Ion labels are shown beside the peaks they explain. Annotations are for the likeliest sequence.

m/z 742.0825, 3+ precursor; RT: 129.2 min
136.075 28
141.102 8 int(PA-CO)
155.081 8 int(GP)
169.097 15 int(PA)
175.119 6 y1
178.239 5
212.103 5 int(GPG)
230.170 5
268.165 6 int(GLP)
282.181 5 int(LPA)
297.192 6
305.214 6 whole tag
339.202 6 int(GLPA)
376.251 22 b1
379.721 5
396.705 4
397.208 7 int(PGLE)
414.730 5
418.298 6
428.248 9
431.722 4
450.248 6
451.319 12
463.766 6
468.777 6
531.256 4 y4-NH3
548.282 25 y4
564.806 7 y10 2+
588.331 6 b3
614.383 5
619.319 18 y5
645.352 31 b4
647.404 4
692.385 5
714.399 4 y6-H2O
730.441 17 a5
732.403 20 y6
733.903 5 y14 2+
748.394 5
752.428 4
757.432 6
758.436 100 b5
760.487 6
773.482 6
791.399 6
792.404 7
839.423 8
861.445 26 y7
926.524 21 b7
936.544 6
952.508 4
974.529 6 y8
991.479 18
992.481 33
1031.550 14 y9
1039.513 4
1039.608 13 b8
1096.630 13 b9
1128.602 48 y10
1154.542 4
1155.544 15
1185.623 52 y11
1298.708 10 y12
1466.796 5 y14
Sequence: (+304.21)-APDGLPALGPGLELAPFER
Est. probability: 99%
Runners-up: none
Modifications: a TMTpro tag on the N-terminus
Calculated monoisotopic mass: 2223.2224 Da
Mass error: +1.5 ppm
Bond coverage: 14 of 18
Source protein: Glycoprotein endo-alpha-1,2-mannosidase-like protein (MANEAL, Q5VSG8)
Location: 31-49
Taxon: Homo sapiens
Residues the ladder does not order: P2-D3, P6-A7, P16-E18

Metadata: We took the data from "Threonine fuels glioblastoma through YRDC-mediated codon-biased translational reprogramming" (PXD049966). The sample was taken from Homo sapiens. Recorded for this sample: strain: GSC456; material: glioblastoma stem cells; health: glioblastoma; fraction: 04. Cleavage enzyme: trypsin. MS2 spectra: HCD, acquired on Orbitrap Fusion Lumos.